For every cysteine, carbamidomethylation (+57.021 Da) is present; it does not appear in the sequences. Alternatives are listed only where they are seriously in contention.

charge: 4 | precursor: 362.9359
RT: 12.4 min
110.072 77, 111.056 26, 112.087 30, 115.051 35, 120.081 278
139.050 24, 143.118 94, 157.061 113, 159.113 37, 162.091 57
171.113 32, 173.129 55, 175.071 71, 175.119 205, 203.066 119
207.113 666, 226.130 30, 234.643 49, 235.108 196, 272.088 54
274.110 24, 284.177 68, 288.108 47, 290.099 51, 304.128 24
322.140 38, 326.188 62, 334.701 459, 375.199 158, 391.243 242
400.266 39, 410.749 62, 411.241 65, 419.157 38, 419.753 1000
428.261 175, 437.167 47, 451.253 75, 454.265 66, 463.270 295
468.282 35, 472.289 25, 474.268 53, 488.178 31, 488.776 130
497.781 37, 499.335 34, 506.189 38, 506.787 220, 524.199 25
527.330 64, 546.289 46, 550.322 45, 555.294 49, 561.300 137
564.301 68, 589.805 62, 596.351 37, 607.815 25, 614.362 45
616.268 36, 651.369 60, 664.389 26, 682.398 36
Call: SFSDSSGLTVHRR (confidence 99%)
Elemental formula: C60H97N21O21; Monoisotopic mass: 1447.7168 Da; Error: -1.6 ppm; Cleavages seen: 10 of 12; Source protein: Zinc finger protein 267 (ZNF267, Q14586); Stretches of unproven order: S1-F2, H11-R12
Fragment ions: immonium H at 110.07, immonium R-NH3 at 112.09, immonium F at 120.08, int(GL-CO) at 143.12, int(SS-H2O) at 157.06, int(GL) at 171.11, int(SS) at 175.07, y1 at 175.12, int(SD) at 203.07, a2 at 207.11, y3-NH3 2+ at 226.13, y3 2+ at 234.64, b2 at 235.11, int(SDS-H2O) at 272.09, y4 2+ at 284.18, int(SDS) at 290.10, b3-H2O at 304.13, b3 at 322.14, y5-NH3 2+ at 326.19, y5 2+ at 334.70, y6 2+ at 391.24, y7-H2O 2+ at 410.75, y7-NH3 2+ at 411.24, b4-H2O at 419.16, y7 2+ at 419.75, b4 at 437.17, y3-NH3 at 451.25, y8-H2O 2+ at 454.27, y8 2+ at 463.27, y3 at 468.28, y9-H2O 2+ at 497.78, b5-H2O at 506.19, y9 2+ at 506.79, b5 at 524.20, y4-NH3 at 550.32, y10-H2O 2+ at 555.29, y10 2+ at 564.30, y11 2+ at 607.82, y5-NH3 at 651.37

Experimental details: The biological material was derived from Homo sapiens. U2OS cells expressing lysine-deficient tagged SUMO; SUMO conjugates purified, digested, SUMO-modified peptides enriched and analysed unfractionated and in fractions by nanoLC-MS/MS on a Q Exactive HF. Sample conditions: strain: U2OS; material: cells; method: Q Exactive HF; fraction: F5. Digestion enzyme: trypsin. Ions fragmented via HCD.